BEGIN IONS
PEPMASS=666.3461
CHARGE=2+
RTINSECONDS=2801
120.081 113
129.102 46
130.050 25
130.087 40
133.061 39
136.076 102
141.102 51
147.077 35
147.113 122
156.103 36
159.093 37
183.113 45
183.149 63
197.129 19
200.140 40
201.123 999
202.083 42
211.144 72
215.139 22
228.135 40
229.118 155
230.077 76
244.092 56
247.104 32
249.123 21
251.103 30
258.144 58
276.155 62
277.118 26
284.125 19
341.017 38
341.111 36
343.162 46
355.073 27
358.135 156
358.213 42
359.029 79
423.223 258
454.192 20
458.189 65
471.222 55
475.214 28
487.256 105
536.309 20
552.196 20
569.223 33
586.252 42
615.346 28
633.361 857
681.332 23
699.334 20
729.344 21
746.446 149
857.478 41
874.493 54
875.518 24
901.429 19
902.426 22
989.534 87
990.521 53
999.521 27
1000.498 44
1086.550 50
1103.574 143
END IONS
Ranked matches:
1) DINDQIPIFEK: confident, 99%
Modified residues: none
Chemical formula: C60H94N14O20
Calculated mass: 1330.6769 Da
Mass error: +0.6 ppm
Share of listed intensity explained: 80%
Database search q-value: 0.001
Protein match: Cadherin-17 (CDH17, Q12864)
Species: Homo sapiens
Peptide ends: one end was not made by the enzyme
Labelled peaks:
147.11  y1
276.16  y2
423.22  y3
536.31  y4
633.36  y5
746.45  y6
989.53  y8
1103.57  y9
229.12  b2
343.16  b3
458.19  b4
586.25  b5
699.33  b6
129.10  y1-H2O
130.09  y1-NH3
258.14  y2-H2O
615.35  y5-H2O
857.48  y7-NH3
1086.55  y9-NH3
569.22  b5-NH3
201.12  a2
183.15  IP-CO internal
200.14  IN-CO internal
202.08  ND-CO internal
211.14  IP internal
228.14  IN internal
230.08  ND internal
244.09  DQ internal
249.12  FE-CO internal
277.12  FE internal
358.14  NDQ internal
358.21  PIF internal
471.22  INDQ internal
487.26  PIFE internal
120.08  imm(F)

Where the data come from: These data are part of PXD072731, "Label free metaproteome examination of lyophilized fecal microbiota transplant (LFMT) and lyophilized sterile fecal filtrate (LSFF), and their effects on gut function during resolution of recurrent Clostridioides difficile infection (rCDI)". The origin of the sample is Homo sapiens. The protease used was trypsin. These are HCD spectra acquired on Orbitrap Exploris 480.